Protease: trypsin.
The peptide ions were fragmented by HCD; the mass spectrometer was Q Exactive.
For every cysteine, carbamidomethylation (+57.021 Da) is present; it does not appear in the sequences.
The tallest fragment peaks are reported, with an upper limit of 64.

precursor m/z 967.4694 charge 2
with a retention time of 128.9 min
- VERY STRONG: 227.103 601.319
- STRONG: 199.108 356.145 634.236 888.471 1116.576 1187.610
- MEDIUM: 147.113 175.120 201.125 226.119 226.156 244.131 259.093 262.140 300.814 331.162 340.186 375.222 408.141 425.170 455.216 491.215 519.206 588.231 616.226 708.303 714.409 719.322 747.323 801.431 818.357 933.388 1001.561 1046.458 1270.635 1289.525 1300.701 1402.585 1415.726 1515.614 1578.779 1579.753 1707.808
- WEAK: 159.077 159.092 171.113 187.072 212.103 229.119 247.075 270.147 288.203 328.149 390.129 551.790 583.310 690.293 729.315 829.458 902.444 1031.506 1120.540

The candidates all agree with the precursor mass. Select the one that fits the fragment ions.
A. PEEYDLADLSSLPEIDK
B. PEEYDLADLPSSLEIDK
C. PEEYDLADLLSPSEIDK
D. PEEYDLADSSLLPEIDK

Candidate A.

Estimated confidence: 99%
Matched peaks:
147.113 y1
159.077 internal-AD-CO
187.072 internal-AD
199.108 a2
201.125 internal-LS
227.103 b2
229.119 internal-DL
244.131 y2-H2O
259.093 internal-EE
262.140 y2
328.149 a3
340.186 internal-LPE
356.145 b3
375.222 y3
390.129 internal-EYD-H2O
408.141 internal-EYD
455.216 internal-PEID
491.215 a4
519.206 b4
583.310 y5-H2O
601.319 y5
616.226 b5-H2O
634.236 b5
714.409 y6
719.322 a6
729.315 b6-H2O
747.323 b6
801.431 y7
818.357 b7
888.471 y8
933.388 b8
1001.561 y9
1046.458 b9
1116.576 y10
1187.610 y11
1300.701 y12
1415.726 y13
1578.779 y14
1707.808 y15